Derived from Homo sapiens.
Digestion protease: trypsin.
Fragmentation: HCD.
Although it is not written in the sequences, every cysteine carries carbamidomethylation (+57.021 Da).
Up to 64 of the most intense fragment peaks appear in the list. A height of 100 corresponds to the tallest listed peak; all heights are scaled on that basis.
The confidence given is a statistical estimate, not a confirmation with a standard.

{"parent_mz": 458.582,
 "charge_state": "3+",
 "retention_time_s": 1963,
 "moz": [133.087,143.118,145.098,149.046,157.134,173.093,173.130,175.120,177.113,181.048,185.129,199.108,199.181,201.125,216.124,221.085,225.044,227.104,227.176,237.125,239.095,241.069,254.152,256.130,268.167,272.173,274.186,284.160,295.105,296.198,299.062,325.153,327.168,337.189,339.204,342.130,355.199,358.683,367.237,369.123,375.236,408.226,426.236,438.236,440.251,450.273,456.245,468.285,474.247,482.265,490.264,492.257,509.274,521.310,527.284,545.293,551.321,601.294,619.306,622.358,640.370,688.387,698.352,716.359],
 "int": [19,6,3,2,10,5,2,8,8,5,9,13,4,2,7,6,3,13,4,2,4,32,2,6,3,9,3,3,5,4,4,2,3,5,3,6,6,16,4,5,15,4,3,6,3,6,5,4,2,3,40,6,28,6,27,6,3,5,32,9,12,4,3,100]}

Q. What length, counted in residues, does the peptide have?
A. Residues: 13.

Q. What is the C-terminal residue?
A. R = arginine.

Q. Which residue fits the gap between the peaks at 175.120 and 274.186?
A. The match is valine (V): gap 99.066, residue mass 99.068.

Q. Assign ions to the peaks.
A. 716.359 y6, 490.264 y4, 619.306 y5, 527.284 b6-H2O, 358.683 y6^2+, 375.236 y3, 227.104 internal PE, 199.108 internal PE-CO, 640.370 b7-H2O, 157.134 a2, 185.129 b2, 175.120 y1, 545.293 b6, 342.130 internal PED, 173.093 internal AT, 601.294 y5-H2O, 274.186 y2, 268.167 b3-H2O, 145.098 internal AT-CO, 339.204 b4-H2O, 440.251 b5-H2O, 698.352 y6-H2O, 237.125 y4-NH3^2+, 173.130 internal SL-CO, 201.125 internal SL

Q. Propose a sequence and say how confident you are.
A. LATATSLPEDTVR
Assignment confidence: 99%